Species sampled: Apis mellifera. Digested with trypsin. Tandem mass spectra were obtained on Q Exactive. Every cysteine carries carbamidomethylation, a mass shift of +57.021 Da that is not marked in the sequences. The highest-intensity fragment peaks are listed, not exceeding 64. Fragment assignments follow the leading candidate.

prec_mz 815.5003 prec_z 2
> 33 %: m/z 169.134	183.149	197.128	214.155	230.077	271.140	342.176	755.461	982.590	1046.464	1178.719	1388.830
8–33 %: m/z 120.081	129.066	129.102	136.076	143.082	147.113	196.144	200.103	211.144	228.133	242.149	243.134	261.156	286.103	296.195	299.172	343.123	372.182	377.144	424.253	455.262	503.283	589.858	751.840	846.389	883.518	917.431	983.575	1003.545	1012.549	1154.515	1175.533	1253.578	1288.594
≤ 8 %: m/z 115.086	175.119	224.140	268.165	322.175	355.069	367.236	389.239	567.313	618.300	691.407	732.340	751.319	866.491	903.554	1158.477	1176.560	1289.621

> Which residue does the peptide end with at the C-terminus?
Lysine (K).

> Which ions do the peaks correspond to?
| m/z | ion |
|---|---|
| 147.113 | y1 +K |
| 389.239 | y3 +IE |
| 755.461 | y7 |
| 883.518 | y8 +Q |
| 982.590 | y9 +V |
| 1178.719 | y11 +PV |
| 589.858 | y11^2 |
| 1388.830 | y13 +PL |
| 242.149 | b2 +QI |
| 129.102 | y1-H2O |
| 866.491 | y8-NH3 |
| 224.140 | b2-H2O |
| 322.175 | b3-NH3 |
| 214.155 | a2 |
| 268.165 | internal PAV |
| 296.195 | internal PVV |
| 424.253 | internal PVVQ |

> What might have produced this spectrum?
1. QIPLPVVQPAVVIEK [almost certain]

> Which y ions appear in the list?
y1, y3, y7, y8, y9, y11 and y13.